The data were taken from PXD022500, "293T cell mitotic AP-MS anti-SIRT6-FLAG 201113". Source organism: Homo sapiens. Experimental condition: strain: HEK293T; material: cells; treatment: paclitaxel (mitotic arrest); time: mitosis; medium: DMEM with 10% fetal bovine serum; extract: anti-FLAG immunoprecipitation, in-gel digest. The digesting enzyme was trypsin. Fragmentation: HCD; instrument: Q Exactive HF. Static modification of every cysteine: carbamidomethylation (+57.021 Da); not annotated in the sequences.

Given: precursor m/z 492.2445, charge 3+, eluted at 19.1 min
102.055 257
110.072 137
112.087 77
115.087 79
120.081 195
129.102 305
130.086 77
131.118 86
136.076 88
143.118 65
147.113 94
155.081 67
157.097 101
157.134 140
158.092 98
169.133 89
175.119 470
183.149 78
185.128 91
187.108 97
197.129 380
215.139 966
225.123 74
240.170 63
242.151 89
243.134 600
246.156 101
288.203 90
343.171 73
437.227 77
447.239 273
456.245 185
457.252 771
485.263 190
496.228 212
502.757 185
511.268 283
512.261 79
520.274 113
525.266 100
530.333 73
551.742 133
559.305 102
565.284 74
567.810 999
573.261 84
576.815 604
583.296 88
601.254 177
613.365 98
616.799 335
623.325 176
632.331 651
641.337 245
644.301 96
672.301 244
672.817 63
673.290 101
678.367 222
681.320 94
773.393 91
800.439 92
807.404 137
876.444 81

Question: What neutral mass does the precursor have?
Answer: Mass (neutral) 1473.712 Da, computed as (m/z − 1.00728) × 3.

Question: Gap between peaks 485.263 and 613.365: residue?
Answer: The gap amounts to 128.102; the matching residue is lysine (K) at residue mass 128.095.

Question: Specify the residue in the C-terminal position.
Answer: R = arginine.

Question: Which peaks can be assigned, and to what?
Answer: 102.06 Imm-E | 110.07 Imm-H | 112.09 Imm-R-NH3 | 120.08 Imm-F | 158.09 y1-NH3 | 175.12 y1 | 215.14 a2 | 225.12 b2-H2O | 243.13 b2 | 485.26 b4 | 551.74 y8-NH3++ | 613.37 b5 | 616.80 y9++ | 672.82 y10-NH3++ | 681.32 y10++

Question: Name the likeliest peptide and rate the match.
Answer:
  LELEKEFHCNR | very likely, 90%